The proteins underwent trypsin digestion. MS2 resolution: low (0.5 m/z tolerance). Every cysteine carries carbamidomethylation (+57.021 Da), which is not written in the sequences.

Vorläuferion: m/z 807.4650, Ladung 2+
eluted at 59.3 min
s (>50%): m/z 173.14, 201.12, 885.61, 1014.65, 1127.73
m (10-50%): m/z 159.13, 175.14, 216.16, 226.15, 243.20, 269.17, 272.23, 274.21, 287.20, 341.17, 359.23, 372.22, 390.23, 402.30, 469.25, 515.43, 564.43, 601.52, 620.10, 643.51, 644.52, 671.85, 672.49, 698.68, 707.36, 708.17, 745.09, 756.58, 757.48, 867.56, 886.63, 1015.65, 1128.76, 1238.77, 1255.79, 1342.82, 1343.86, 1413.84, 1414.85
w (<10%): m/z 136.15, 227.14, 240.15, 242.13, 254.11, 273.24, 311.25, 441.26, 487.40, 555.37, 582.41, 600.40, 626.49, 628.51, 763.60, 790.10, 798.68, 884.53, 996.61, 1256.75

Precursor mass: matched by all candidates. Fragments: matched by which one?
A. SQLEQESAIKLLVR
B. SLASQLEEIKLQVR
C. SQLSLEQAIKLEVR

Candidate B: SLASQLEEIKLQVR. Count the b and y ions that match: 6 for A, 22 for B and 7 for C.

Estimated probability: 0.99
Ion assignments:
1014.65,y8
1127.73,y9
173.14,a2
885.61,y7
201.12,b2
643.51,y5
1015.65,y8+i
756.58,y6
1342.82,y11
1128.76,y9+i
175.14,y1
515.43,y4
272.23,b3
1413.84,y12
402.30,y3
1343.86,y11+i
867.56,y7-H2O
564.43,y9(2+)
1255.79,y10
671.85,y11(2+)
1238.77,y10-NH3
757.48,y6+i
886.63,y7+i
1414.85,y12+i
341.17,b4-H2O
469.25,b5-H2O
644.52,y5+i
707.36,y12(2+)
359.23,b4
274.21,y2
582.41,b6-H2O
254.11,b3-H2O
1256.75,y10+i
996.61,y8-H2O
798.68,precursor-H2O(2+)
487.40,b5
628.51,y10(2+)
626.49,y5-NH3
600.40,b6